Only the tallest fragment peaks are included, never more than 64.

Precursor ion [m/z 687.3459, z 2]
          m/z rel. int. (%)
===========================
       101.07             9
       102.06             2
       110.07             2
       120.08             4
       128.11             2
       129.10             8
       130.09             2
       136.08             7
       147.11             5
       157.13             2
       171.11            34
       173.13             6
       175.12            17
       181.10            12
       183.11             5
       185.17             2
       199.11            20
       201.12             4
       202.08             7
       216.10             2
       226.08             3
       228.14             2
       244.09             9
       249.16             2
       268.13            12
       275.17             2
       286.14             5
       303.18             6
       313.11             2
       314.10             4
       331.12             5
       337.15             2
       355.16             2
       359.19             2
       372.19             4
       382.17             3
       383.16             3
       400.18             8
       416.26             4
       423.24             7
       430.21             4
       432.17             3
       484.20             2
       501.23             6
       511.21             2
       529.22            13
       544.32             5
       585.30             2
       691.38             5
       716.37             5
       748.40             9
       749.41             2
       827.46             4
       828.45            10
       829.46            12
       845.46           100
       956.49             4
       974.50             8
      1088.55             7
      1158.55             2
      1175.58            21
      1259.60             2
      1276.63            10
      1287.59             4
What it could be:
1. PTSNEPGFQLQR (confident)
Theoretical neutral mass: 1372.6735 Da
Matched intensity: 77%
Bonds covered: 10 of 11
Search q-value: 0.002
Observed mass: 1372.677 Da
Labelled peaks:
immonium Q 101.07
immonium E 102.06
immonium F 120.08
a2 171.11
y1 175.12
b2-H2O 181.10
b2 199.11
int(SN) 202.08
int(NE-CO) 216.10
int(NE-H2O) 226.08
int(NE) 244.09
b3-H2O 268.13
b3 286.14
y2 303.18
int(SNE-H2O) 313.11
int(SNE) 331.12
a4 372.19
b4-H2O 382.17
b4-NH3 383.16
b4 400.18
y3 416.26
y7^2+ 423.24
int(PGFQ) 430.21
int(TSNE) 432.17
a5 501.23
b5-H2O 511.21
b5 529.22
y4 544.32
y5 691.38
y7 845.46
y8-H2O 956.49
y8 974.50
y9 1088.55
y10-NH3 1158.55
y10 1175.58
y11-NH3 1259.60
y11 1276.63

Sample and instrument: Sample conditions: organism: marine phytoplankton community (marine metagenome); material: seawater particulate biomass on GFF filter; setting: coastal Antarctic surface ocean, shipboard incubation. Protein cleavage by trypsin. The mass spectrometer used for acquisition was Orbitrap Fusion.